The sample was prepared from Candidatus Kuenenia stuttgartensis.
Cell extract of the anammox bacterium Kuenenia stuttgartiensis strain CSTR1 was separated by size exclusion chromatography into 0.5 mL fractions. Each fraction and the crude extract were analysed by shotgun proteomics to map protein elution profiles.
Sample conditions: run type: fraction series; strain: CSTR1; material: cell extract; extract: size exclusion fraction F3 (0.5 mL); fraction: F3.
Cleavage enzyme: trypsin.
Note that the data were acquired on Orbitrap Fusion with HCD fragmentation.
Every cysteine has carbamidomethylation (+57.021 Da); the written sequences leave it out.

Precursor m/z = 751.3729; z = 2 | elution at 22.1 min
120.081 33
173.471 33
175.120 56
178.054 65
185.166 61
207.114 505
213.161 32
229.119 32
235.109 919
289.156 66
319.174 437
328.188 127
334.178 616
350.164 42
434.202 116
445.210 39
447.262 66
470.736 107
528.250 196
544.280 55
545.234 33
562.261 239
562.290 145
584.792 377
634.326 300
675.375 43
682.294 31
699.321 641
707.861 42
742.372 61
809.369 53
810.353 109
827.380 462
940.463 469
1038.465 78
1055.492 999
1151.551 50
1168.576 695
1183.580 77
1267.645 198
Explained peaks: y1 +R 175.120, y3 +GS 319.174, y4 +D 434.202, y5 +Q 562.261, y6 +H 699.321, y6^2+ 350.164, y7 +Q 827.380, y8 +L 940.463, y8^2+ 470.736, y9 +D 1055.492, y9^2+ 528.250, y10 +I 1168.576, y10^2+ 584.792, y11 +V 1267.645, y11^2+ 634.326, y12^2+ +F 707.861, b2 +SF 235.109, b3 +V 334.178, b4 +I 447.262, b5 +D 562.290, b6 +L 675.375, b10 1183.580, y5-NH3 545.234, y6-NH3 682.294, y7-H2O 809.369, y7-NH3 810.353, y9-NH3 1038.465, y10-NH3 1151.551, b5-H2O 544.280, a2 207.114, parent-H2O^2+ 742.372, int. VI-CO 185.166, int. VI 213.161, int. ID 229.119, int. VID 328.188, immonium F 120.081
Candidates:
1) SFVIDLQHQDGSR (prob. 99%)
Mods: none; Monoisotopic mass: 1500.7321 Da; Backbone bonds with an ion: 11 of 12; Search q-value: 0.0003; Source protein: S-layer protein (KsCSTR_09970, A0A6G7GLF5); Protein positions: 570-582; Neutral mass: 1500.731 Da